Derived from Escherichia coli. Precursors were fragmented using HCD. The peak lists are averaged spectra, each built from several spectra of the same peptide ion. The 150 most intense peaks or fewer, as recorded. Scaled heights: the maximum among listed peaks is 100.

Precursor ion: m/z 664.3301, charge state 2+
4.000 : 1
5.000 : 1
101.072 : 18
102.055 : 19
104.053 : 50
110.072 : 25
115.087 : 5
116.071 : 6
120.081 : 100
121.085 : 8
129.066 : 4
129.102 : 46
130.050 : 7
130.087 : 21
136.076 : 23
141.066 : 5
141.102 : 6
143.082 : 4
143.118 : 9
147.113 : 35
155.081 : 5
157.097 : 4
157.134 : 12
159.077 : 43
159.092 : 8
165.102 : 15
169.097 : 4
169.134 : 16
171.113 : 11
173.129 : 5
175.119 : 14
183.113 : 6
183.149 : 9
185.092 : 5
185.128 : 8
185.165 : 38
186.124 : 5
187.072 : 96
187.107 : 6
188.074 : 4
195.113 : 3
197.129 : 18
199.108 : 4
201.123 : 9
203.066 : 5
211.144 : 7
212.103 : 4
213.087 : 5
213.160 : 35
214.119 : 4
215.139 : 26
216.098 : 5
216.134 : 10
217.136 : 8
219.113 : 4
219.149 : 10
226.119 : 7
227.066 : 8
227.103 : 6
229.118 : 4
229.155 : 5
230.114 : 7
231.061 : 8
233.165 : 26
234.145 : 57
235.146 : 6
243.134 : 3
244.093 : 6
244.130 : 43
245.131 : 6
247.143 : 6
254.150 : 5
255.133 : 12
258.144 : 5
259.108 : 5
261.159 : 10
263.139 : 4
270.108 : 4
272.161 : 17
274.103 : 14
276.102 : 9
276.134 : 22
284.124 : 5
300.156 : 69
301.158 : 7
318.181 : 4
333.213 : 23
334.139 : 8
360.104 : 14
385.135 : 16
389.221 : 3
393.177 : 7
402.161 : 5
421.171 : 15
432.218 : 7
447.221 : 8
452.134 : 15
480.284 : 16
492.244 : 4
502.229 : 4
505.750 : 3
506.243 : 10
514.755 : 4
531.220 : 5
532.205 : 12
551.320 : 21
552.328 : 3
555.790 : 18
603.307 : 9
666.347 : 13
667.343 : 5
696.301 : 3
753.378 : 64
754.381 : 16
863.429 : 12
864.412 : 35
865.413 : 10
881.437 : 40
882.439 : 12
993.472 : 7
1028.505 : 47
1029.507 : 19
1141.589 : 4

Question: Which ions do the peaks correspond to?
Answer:
y1 +K	147.113
y2 +S	234.145
y3 +V	333.213
y4 +F	480.284
y5 +A	551.320
y6 +D	666.347
y7 +S	753.378
y8 +Q	881.437
y9 +F	1028.505
y9(2+)	514.755
y10 +L	1141.589
b2 +DA	187.072
b3 +L	300.156
b4 +F	447.221
y1-H2O	129.102
y1-NH3	130.087
y2-H2O	216.134
y8-H2O	863.429
y8-NH3	864.412
y8-H2O(2+)	432.218
y9-H2O(2+)	505.750
y9-NH3(2+)	506.243
a2	159.077
a3	272.161
int. AL-CO	157.134
int. VS-H2O	169.097
int. AL	185.128
int. VS	187.107
int. SD	203.066
int. QS	216.098
int. AF	219.113
int. FV-CO	219.149
int. LF-CO	233.165
int. FV	247.143
int. LF	261.159
int. SDA	274.103
int. FQ	276.134
int. AFV	318.181
int. DAF	334.139
int. LFQ	389.221
int. QSDA	402.161
int. SDAF	421.171
Imm-Q	101.072
Imm-F	120.081
Imm-F+i	121.085
b2+i	188.074
y2+i	235.146
b3+i	301.158
y5+i	552.328
y6+i	667.343
y7+i	754.381
y8-NH3+i	865.413
y8+i	882.439
y9+i	1029.507

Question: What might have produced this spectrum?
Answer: DALFQSDAFVSK 0.99

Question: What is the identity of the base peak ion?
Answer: Identity of m/z 120.081: Imm-F - the immonium ion of phenylalanine.